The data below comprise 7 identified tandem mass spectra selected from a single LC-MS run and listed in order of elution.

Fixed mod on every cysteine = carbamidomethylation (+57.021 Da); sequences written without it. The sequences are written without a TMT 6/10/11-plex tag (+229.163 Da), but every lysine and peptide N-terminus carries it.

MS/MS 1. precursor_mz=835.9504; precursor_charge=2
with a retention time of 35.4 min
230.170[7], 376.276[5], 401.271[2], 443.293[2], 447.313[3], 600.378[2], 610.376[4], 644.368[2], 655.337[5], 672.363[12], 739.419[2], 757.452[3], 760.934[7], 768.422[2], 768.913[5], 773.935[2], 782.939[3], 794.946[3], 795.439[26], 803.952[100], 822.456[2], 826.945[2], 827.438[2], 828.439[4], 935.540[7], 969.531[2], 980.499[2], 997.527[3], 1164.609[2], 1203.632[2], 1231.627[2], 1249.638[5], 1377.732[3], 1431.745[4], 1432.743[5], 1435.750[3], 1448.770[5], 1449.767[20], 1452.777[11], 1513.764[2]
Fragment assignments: 230.170 [whole tag] | 376.276 [y1] | 443.293 [b2] | 447.313 [y2] | 610.376 [y3] | 644.368 [a4] | 655.337 [b4-NH3] | 672.363 [b4] | 739.419 [y4] | 768.422 [b5-NH3] | 803.952 [precursor-CH4SO 2+] | 822.456 [y5-CH4SO] | 826.945 [precursor-H2O 2+] | 827.438 [precursor-NH3 2+] | 935.540 [y6-CH4SO] | 997.527 [b7-CH4SO] | 1164.609 [y8-CH4SO] | 1231.627 [b9-CH4SO]
Top candidate: GRNDLM[+15.9949]EYAK
Confidence in the match: 0.90
Modifications: oxidation on M6 | Calculated mass: 1669.8863 Da | Taxon: Mus musculus

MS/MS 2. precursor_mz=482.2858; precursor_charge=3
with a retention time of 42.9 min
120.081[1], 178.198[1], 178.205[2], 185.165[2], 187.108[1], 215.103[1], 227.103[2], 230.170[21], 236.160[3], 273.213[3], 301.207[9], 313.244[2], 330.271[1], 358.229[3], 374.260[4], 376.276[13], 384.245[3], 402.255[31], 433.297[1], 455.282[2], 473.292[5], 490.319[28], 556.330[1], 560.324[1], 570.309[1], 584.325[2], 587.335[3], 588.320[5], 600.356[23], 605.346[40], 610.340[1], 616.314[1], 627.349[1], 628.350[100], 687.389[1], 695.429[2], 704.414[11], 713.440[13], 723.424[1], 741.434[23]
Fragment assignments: 187.108 [int VD-CO] | 215.103 [int VD] | 227.103 [int PE] | 230.170 [whole tag] | 273.213 [a1] | 301.207 [b1] | 374.260 [a2] | 376.276 [y1] | 384.245 [b2-H2O] | 402.255 [b2] | 473.292 [y2-NH3] | 490.319 [y2] | 587.335 [y3-H2O] | 588.320 [y3-NH3] | 600.356 [a4] | 605.346 [y3] | 610.340 [b4-H2O] | 628.350 [b4] | 687.389 [y4-NH3] | 704.414 [y4] | 713.440 [a5] | 723.424 [b5-H2O] | 741.434 [b5]
Top candidate: ATPEIVDNK
Confidence in the match: 0.99
Modifications: only the fixed ones | Calculated mass: 1443.8339 Da | Taxon: Mus musculus

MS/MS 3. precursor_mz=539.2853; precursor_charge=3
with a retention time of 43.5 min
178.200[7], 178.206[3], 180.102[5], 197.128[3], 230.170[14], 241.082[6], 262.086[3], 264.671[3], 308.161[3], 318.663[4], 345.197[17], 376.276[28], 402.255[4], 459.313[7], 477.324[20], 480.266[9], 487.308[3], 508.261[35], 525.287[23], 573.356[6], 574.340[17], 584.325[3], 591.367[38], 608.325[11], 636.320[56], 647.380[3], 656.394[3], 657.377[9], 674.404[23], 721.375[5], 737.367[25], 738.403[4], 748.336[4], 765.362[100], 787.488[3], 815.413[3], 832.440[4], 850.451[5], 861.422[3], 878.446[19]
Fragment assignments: 230.170 [whole tag] | 262.086 [int M[+15.9949]N] | 345.197 [b1] | 376.276 [y1] | 459.313 [y2-H2O] | 477.324 [y2] | 480.266 [a2] | 508.261 [b2] | 573.356 [y3-H2O] | 574.340 [y3-NH3] | 591.367 [y3] | 608.325 [a3] | 636.320 [b3] | 674.404 [y4-CH4SO] | 721.375 [y4-NH3] | 737.367 [a4] | 738.403 [y4] | 748.336 [b4-NH3] | 765.362 [b4] | 787.488 [y5-CH4SO] | 850.451 [a5] | 861.422 [b5-NH3] | 878.446 [b5]
Top candidate: DYQELM[+15.9949]NTK
Confidence in the match: 0.99
Modifications: oxidation on M6 | Calculated mass: 1614.8329 Da

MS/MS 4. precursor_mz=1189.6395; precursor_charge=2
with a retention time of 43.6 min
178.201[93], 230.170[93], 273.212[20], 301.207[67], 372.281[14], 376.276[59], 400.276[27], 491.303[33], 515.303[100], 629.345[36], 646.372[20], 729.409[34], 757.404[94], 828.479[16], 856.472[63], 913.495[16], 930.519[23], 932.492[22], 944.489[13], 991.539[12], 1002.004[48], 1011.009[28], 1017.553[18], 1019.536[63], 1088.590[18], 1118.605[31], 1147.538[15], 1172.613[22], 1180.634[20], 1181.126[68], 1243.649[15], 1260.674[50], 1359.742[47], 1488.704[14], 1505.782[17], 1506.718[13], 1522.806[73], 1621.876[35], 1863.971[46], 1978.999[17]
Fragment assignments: 230.170 [whole tag] | 273.212 [a1] | 301.207 [b1] | 372.281 [a2] | 376.276 [y1] | 400.276 [b2] | 491.303 [y2] | 515.303 [b3] | 629.345 [b4] | 729.409 [a5] | 757.404 [b5] | 828.479 [a6] | 856.472 [b6] | 913.495 [y6-NH3] | 930.519 [y6] | 932.492 [y15 2+] | 944.489 [b16 2+] | 991.539 [a7] | 1002.004 [b17 2+] | 1017.553 [y7] | 1019.536 [b7] | 1088.590 [y8] | 1118.605 [b8] | 1172.613 [b9-NH3] | 1180.634 [precursor-H2O 2+] | 1181.126 [precursor-NH3 2+] | 1243.649 [y10-NH3] | 1260.674 [y10] | 1359.742 [y11] | 1505.782 [y12-NH3] | 1522.806 [y12] | 1621.876 [y13] | 1863.971 [y15] | 1978.999 [y16]
Top candidate: AVDNQVYVATASPARDDK
Confidence in the match: 0.99
Modifications: only the fixed ones | Calculated mass: 2377.2643 Da | Taxon: Mus musculus

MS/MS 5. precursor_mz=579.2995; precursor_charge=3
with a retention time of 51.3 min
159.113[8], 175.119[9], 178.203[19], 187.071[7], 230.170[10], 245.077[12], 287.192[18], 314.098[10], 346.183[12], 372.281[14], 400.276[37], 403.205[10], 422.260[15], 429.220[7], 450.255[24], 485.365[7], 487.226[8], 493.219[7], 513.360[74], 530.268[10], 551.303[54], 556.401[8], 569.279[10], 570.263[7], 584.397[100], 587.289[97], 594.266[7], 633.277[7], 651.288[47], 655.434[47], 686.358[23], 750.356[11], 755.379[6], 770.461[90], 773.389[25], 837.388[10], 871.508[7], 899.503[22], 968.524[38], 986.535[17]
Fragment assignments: 175.119 [y1] | 187.071 [int AD] | 230.170 [whole tag] | 245.077 [int DE] | 287.192 [b1] | 346.183 [y3] | 372.281 [a2] | 400.276 [b2] | 429.220 [y4-CH4SO] | 485.365 [a3] | 493.219 [y4] | 513.360 [b3] | 530.268 [y5-CH4SO] | 556.401 [a4] | 584.397 [b4] | 587.289 [y6-CH4SO] | 594.266 [y5] | 633.277 [y6-H2O] | 651.288 [y6] | 655.434 [b5] | 686.358 [y7-CH4SO] | 750.356 [y7] | 770.461 [b6] | 773.389 [y8-CH4SO] | 837.388 [y8] | 871.508 [a7] | 899.503 [b7] | 968.524 [b8-H2O] | 986.535 [b8]
Top candidate: GILAADESVGTM[+15.9949]GNR
Confidence in the match: 0.99
Modifications: oxidation on M12 | Calculated mass: 1734.8773 Da | Taxon: Mus musculus

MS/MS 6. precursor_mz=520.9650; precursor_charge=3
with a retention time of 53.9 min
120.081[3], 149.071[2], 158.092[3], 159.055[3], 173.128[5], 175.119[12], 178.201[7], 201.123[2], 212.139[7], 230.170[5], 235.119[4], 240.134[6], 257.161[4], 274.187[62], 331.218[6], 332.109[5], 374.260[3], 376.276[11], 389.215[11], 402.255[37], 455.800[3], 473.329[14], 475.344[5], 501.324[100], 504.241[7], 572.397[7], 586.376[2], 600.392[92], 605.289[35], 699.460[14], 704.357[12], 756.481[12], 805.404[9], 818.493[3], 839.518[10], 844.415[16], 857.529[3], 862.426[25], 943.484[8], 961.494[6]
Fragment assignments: 158.092 [y1-NH3] | 173.128 [int TV-CO] | 175.119 [y1] | 201.123 [int TV] | 230.170 [whole tag] | 257.161 [y2-NH3] | 274.187 [y2] | 331.218 [b1] | 332.109 [int TDD] | 374.260 [a2] | 389.215 [y3] | 402.255 [b2] | 473.329 [a3] | 501.324 [b3] | 504.241 [y4] | 572.397 [a4] | 600.392 [b4] | 605.289 [y5] | 699.460 [b5] | 704.357 [y6] | 756.481 [b6] | 805.404 [y7] | 839.518 [b7-H2O] | 844.415 [y8-H2O] | 857.529 [b7] | 862.426 [y8] | 943.484 [y9-H2O] | 961.494 [y9]
Top candidate: TAVVVGTVTDDVR
Confidence in the match: 0.99
Modifications: only the fixed ones | Calculated mass: 1559.8722 Da | Taxon: Mus musculus

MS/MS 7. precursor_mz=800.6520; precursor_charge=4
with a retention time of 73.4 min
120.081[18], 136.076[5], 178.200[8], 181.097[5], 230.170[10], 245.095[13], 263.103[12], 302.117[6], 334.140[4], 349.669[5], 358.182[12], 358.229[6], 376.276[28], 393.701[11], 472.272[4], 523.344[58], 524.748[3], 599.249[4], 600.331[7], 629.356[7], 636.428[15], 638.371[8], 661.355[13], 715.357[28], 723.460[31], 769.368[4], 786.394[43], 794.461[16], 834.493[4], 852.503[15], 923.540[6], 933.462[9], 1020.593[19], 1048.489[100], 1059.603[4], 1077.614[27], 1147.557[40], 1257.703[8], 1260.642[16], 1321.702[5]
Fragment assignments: 120.081 [immonium F] | 230.170 [whole tag] | 245.095 [int PM[+15.9949]] | 263.103 [int FD] | 302.117 [int PM[+15.9949]G] | 334.140 [int DAF] | 358.229 [b1] | 376.276 [y1] | 472.272 [b2] | 523.344 [y2] | 599.249 [int PM[+15.9949]GPAE] | 600.331 [b3] | 629.356 [y10-CH4SO 2+] | 636.428 [y3] | 661.355 [y10 2+] | 715.357 [b4] | 723.460 [y4] | 769.368 [b5-NH3] | 786.394 [b5] | 834.493 [y5-H2O] | 852.503 [y5] | 923.540 [y6] | 933.462 [b6] | 1020.593 [y7] | 1048.489 [b7] | 1059.603 [y8-H2O] | 1077.614 [y8] | 1147.557 [b8] | 1257.703 [y10-CH4SO] | 1260.642 [b9] | 1321.702 [y10]
Top candidate: QNQDAFDVIITDSSDPM[+15.9949]GPAESLFK
Confidence in the match: 0.99
Modifications: oxidation on M17 | Calculated mass: 3198.5797 Da | Taxon: Mus musculus

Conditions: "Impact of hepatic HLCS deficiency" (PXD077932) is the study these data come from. Organism: Mus musculus. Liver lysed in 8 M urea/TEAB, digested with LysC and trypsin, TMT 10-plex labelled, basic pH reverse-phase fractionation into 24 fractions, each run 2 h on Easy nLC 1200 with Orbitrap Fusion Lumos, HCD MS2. Sample details: run type: fraction series; material: liver; genotype: Hlcs floxed; time: 24 h fasted; tmt mix: eGFP-injected control and iCre-injected Hlcs liver knockout; fraction: 15. Proteolysis was carried out with trypsin. MS2 spectra: HCD, acquired on Orbitrap Fusion Lumos.